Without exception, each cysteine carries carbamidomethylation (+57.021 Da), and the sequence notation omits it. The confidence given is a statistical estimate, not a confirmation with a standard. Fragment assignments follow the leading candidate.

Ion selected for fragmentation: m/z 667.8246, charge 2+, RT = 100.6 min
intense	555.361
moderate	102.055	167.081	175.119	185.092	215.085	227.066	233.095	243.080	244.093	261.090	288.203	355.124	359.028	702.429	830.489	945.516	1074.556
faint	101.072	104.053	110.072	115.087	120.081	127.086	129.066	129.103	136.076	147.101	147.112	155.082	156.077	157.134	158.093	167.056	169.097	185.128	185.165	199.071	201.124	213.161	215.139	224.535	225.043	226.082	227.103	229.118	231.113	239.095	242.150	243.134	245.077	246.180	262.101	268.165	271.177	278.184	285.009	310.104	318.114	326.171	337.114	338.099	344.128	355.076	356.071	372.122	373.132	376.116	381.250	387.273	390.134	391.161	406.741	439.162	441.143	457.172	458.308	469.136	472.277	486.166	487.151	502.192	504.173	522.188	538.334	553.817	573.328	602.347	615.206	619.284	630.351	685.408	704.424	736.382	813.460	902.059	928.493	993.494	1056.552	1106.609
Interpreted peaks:
175.119 → y1
288.203 → y2
387.273 → y3
458.308 → y4
555.361 → y5
278.184 → y5++
702.429 → y6
830.489 → y7
945.516 → y8
1074.556 → y9
261.090 → b2
390.134 → b3
158.093 → y1-NH3
271.177 → y2-NH3
538.334 → y5-NH3
685.408 → y6-NH3
813.460 → y7-NH3
928.493 → y8-NH3
1056.552 → y9-H2O
243.080 → b2-H2O
372.122 → b3-H2O
487.151 → b4-H2O
615.206 → b5-H2O
102.055 → a1
233.095 → a2
169.097 → int(PA)
185.165 → int(VI-CO)
213.161 → int(VI)
227.066 → int(ED-H2O)
244.093 → int(DQ)
245.077 → int(ED)
268.165 → int(PAV)
355.124 → int(EDQ-H2O)
373.132 → int(EDQ)
376.116 → int(MED)
381.250 → int(PAVI)
391.161 → int(DQF)
504.173 → int(MEDQ)
101.072 → immonium Q
104.053 → immonium M
120.081 → immonium F
Rank 1: EMEDQFPAVIR, very strong, 99%
PTMs: none
Molecular formula: C58H91N15O19S
Share of listed intensity explained: 68%
Bonds covered: 9 of 10
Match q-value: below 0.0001
Source protein: Ion transport domain-containing protein (CHLRE_10g434600v5, A0A2K3DA34)
Position in protein: 1775-1785
Organism: Chlamydomonas reinhardtii
Precursor neutral mass: 1333.635 Da

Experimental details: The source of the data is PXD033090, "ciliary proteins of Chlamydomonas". Sample species: Chlamydomonas reinhardtii. Sample conditions: strain: 21gr (CC-1690, mt+); genotype: wild type; material: cilia. Digested with trypsin. Acquisition: HCD on Q Exactive HF.